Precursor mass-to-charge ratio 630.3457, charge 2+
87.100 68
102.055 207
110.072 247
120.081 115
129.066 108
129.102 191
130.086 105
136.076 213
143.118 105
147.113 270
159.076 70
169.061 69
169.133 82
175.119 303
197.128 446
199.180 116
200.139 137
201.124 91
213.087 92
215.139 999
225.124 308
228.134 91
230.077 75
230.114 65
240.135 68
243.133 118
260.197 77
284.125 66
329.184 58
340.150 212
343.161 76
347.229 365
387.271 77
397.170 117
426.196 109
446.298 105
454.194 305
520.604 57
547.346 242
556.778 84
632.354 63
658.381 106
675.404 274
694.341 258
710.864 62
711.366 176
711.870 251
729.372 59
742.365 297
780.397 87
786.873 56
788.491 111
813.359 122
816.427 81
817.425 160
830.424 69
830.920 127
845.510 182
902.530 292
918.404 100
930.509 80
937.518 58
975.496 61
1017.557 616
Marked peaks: a2 at 215.139, y10 at 1017.557, y3 at 347.229, b2-H2O at 225.124, b5-H2O at 454.194, y9 at 902.530, y6 at 675.404, y1 at 147.113, y5 at 547.346, b3-H2O at 340.150, a1 at 102.055, y1-H2O at 129.102, y8 at 845.510, b2 at 243.133, b4-H2O at 397.170, y7 at 788.491, y6-NH3 at 658.381, y1-NH3 at 130.086, y4 at 446.298, internal GGL at 228.134, internal TV at 201.124, y2 at 260.197, internal IDGG at 343.161, internal DGG at 230.077, internal QT at 230.114, internal QTV at 329.184
Best hit: EIDGGLQTVSLK, 99%
Molecular formula: C54H94N14O20; Calculated mass: 1258.6769 Da; Precursor mass error: -0.0 ppm; Matched intensity: 54%; Bonds covered: 10 of 11; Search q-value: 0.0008; Measured neutral mass: 1258.677 Da

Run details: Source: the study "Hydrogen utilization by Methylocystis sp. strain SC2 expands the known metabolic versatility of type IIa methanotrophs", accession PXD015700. The sample is from Methylocystis hydrogenophila. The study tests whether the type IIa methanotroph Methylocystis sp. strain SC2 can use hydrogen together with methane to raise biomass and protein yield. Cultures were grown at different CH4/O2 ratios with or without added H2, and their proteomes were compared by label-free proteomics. The sample: strain: SC2; material: cells. Proteolytic enzyme: trypsin. Which instrument? Q Exactive.